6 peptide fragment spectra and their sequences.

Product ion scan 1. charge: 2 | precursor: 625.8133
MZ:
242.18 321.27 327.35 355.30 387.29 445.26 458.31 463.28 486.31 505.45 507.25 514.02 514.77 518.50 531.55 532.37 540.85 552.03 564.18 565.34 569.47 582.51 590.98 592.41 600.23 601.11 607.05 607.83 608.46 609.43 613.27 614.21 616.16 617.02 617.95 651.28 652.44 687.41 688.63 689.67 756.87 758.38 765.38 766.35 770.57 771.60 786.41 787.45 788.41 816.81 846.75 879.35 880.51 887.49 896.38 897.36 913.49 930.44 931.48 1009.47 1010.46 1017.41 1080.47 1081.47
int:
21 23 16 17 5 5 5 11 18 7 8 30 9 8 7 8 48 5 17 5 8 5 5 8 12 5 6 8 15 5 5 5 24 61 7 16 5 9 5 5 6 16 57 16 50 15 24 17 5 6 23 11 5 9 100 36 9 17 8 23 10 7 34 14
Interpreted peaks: 321.27 y3+, 507.25 y4+, 564.18 y5+, 651.28 y6+, 765.38 y7+, 896.38 y8+, 1009.47 y9+, 505.45 y9++, 1080.47 y10+, 540.85 y10++, 242.18 b3+, 355.30 b4+, 486.31 b5+, 600.23 b6+, 687.41 b7+, 930.44 b9+, 1017.41 b10+, 879.35 y8-NH3+, 913.49 b9-NH3+, 458.31 a5+, 617.02 precursor-H2O++, 565.34 y5+ M+1, 601.11 b6+ M+1, 652.44 y6+ M+1, 766.35 y7+ M+1, 880.51 y8-NH3+ M+1, 897.36 y8+ M+1, 931.48 b9+ M+1, 1010.46 y9+ M+1, 1081.47 y10+ M+1
Rank 1: AVAIMNSGWSSK
Conf.: 99%
Calculated mass: 1249.6125 Da
Mass error: -0.4 ppm
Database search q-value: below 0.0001
Residues whose order the peaks leave open: A1-V2, S11-K12

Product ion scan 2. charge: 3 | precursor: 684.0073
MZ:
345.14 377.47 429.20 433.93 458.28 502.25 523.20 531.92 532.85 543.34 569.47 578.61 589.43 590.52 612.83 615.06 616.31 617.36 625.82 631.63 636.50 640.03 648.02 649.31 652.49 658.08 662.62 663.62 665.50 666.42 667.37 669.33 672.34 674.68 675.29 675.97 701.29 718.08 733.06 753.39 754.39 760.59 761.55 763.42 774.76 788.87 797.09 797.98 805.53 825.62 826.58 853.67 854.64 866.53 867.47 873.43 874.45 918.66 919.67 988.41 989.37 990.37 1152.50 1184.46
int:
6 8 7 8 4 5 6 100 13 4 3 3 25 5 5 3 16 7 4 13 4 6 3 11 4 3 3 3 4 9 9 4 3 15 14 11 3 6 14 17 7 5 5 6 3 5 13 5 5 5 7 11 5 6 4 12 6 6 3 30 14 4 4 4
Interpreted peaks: 502.25 y4+, 616.31 y5+, 753.39 y6+, 377.47 y6++, 866.53 y7+, 531.92 y9++, 589.43 y10++, 675.29 y12++, 733.06 y13++, 797.09 y14++, 853.67 y15++, 631.63 y16+++, 345.14 b3+, 458.28 b4+, 701.29 b6+, 873.43 b8+, 988.41 b9+, 543.34 b10++, 1184.46 b11+, 649.31 b12++, 718.08 b13++, 666.42 y12-H2O++, 617.36 y5+ M+1, 754.39 y6+ M+1, 867.47 y7+ M+1, 874.45 b8+ M+1, 989.37 b9+ M+1
Rank 1: SAWLKDGDDPVIHNVNNR
Conf.: 99%
Calculated mass: 2049.0028 Da
Mass error: -1.3 ppm
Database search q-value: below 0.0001
Residues whose order the peaks leave open: S1-A2, G7-D8, V15-R18

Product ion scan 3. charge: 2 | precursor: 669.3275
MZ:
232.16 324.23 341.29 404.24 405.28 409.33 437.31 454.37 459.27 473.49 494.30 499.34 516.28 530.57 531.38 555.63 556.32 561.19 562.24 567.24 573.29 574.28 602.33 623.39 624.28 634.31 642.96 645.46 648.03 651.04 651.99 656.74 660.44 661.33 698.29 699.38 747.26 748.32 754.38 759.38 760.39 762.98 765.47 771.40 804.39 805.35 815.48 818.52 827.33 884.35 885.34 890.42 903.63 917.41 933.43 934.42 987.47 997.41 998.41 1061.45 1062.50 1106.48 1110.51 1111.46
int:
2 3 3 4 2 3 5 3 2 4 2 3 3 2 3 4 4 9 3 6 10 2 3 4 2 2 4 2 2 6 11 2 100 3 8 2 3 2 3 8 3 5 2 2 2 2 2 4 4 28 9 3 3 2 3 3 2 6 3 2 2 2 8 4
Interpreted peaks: 232.16 y2+, 404.24 y4+, 567.24 y5+, 698.29 y6+, 827.33 y7+, 884.35 y8+, 997.41 y9+, 499.34 y9++, 1110.51 y10+, 341.29 b3+, 454.37 b4+, 771.40 b7+, 934.42 b8+, 1106.48 b10+, 324.23 b3-NH3+, 437.31 b4-NH3+, 494.30 b5-NH3+, 623.39 b6-NH3+, 754.38 b7-NH3+, 660.44 precursor-H2O++, 624.28 b6-NH3+ M+1, 699.38 y6+ M+1, 885.34 y8+ M+1, 998.41 y9+ M+1, 1111.46 y10+ M+1
Rank 1: QVLIGEMYGDGR
Conf.: 99%
Calculated mass: 1336.6445 Da
Mass error: -3.1 ppm
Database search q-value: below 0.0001
Protein's organism: Magallana gigas
Residues whose order the peaks leave open: Q1-V2, G9-D10, G11-R12

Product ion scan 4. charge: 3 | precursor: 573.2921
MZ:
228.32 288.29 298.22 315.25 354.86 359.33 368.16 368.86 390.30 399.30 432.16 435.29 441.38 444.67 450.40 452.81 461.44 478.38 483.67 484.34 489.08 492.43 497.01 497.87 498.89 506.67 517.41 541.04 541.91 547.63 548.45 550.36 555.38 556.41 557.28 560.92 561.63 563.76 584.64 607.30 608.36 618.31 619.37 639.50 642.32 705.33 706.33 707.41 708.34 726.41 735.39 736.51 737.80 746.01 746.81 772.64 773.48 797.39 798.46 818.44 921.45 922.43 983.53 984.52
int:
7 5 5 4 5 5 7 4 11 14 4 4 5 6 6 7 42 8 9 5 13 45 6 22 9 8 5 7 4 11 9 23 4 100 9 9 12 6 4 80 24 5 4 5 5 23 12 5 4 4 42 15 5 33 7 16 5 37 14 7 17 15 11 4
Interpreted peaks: 288.29 y2+, 435.29 y3+, 550.36 y4+, 607.30 y5+, 735.39 y6+, 368.16 y6++, 921.45 y7+, 461.44 y7++, 746.01 y13++, 228.32 b2+, 726.41 b7+, 797.39 b8+, 399.30 b8++, 983.53 b9+, 492.43 b9++, 556.41 b10++, 642.32 b12++, 772.64 b14++, 390.30 b8-H2O++, 608.36 y5+ M+1, 736.51 y6+ M+1, 798.46 b8+ M+1, 984.52 b9+ M+1
Rank 1: KVPEANSAWQGDFIR
Conf.: 99%
Calculated mass: 1716.8584 Da
Mass error: -2.3 ppm
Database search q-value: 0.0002
Residues whose order the peaks leave open: K1-V2, P3-S7

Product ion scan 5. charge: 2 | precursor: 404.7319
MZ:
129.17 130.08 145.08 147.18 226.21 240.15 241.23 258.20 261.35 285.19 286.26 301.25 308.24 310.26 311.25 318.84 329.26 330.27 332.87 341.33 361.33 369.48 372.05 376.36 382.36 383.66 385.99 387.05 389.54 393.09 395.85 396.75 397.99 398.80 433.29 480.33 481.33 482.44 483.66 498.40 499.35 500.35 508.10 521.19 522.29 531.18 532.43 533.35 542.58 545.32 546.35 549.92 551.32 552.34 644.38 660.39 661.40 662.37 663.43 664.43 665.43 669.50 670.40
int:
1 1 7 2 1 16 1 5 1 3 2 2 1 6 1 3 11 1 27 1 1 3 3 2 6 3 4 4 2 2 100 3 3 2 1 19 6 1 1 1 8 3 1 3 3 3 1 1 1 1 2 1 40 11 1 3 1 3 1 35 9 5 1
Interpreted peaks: 147.18 y1+, 310.26 y2+, 480.33 y4+, 551.32 y5+, 664.43 y6+, 332.87 y6++, 376.36 y7++, 145.08 b2+, 258.20 b3+, 329.26 b4+, 499.35 b6+, 662.37 b7+, 240.15 b3-H2O+, 395.85 precursor-H2O++, 500.35 b6+ M+1, 552.34 y5+ M+1, 663.43 b7+ M+1, 665.43 y6+ M+1
Rank 1: GSLAAVYK
Conf.: 99%
Calculated mass: 807.4491 Da
Mass error: +0.2 ppm
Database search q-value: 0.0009
Residues whose order the peaks leave open: A5-V6

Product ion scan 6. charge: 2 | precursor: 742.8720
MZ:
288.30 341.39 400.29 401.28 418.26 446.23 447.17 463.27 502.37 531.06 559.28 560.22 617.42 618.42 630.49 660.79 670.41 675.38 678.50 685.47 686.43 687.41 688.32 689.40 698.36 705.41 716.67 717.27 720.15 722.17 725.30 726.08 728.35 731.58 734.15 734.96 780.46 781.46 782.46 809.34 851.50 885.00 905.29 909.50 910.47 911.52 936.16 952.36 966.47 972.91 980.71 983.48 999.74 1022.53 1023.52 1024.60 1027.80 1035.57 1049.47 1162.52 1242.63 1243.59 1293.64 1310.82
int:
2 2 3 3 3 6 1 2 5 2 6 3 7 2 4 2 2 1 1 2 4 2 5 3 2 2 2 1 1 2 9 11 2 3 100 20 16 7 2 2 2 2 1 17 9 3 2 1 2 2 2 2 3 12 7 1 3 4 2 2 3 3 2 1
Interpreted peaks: 401.28 y3+, 502.37 y4+, 617.42 y5+, 780.46 y6+, 909.50 y7+, 1022.53 y8+, 1242.63 y10+, 983.48 b8+, 446.23 b4-NH3+, 559.28 b5-NH3+, 688.32 b6-NH3+, 966.47 b8-NH3+, 734.15 precursor-H2O++, 447.17 b4-NH3+ M+1, 560.22 b5-NH3+ M+1, 618.42 y5+ M+1, 689.40 b6-NH3+ M+1, 781.46 y6+ M+1, 910.47 y7+ M+1, 1023.52 y8+ M+1, 1243.59 y10+ M+1
Rank 1: QNGYLEYDTLIR
Conf.: 99%
Calculated mass: 1483.7307 Da
Mass error: -0.8 ppm
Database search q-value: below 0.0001
Residues whose order the peaks leave open: Q1-N2, G3-Y4, L10-R12

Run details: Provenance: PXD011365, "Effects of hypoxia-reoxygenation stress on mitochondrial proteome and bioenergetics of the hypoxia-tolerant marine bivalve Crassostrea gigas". Derived from Magallana gigas. Sample details: material: gill mitochondria; extract: phosphoprotein-enriched mitochondrial proteins. Protein digestion was performed with trypsin. Fragment masses are of low resolution, good to about 0.5 m/z.